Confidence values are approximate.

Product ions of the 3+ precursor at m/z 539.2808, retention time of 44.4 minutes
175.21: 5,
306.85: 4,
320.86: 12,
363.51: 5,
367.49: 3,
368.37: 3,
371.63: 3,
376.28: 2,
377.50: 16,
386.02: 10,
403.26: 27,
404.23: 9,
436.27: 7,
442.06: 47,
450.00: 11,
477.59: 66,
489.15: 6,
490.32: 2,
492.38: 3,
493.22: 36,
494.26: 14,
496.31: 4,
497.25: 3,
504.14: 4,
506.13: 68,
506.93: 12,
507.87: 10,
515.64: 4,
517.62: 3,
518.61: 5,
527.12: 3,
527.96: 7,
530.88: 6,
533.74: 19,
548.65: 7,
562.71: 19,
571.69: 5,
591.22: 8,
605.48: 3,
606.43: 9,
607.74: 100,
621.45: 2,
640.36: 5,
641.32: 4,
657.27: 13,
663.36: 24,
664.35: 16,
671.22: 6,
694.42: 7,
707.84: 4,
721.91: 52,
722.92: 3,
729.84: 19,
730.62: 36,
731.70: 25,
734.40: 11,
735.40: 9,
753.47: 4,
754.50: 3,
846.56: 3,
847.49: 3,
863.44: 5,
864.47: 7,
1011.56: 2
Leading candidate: (tmt)-HC(cam)LLEAGIGC(cam)TR 99%
Modifications: a TMT 6/10/11-plex tag on the N-terminus, carbamidomethylation on C2 and carbamidomethylation on C10
Molecular formula: C64[13C]4H115N20[15N]O20S2
Precursor mass error: +2.0 ppm
Matched intensity: 44%
Bond coverage: 8 of 11
Source protein: Caspase recruitment domain-containing protein 11 (CARD11, Q9BXL7)
Neutral mass: 1614.821 Da
Stretches of unproven order: H1-L3, C10-T11
Labelled peaks: 175.21 is y1, 320.86 is b3²⁺, 377.50 is b4²⁺, 436.27 is y3, 442.06 is b5²⁺, 477.59 is b6²⁺, 493.22 is y4, 494.26 is y4 isotope, 506.13 is b7²⁺, 533.74 is precursor-H2O³⁺, 562.71 is b8²⁺, 606.43 is y5, 640.36 is b3, 663.36 is y6, 734.40 is y7, 753.47 is b4, 863.44 is y8, 864.47 is b5-H2O

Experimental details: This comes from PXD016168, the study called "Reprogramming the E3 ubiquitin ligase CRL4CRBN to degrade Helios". Sample origin: Homo sapiens. The proteins were cleaved with trypsin. Fragment spectra were generated by CID and measured on Orbitrap Fusion Lumos. Expect fragment mass errors of up to 0.5 m/z.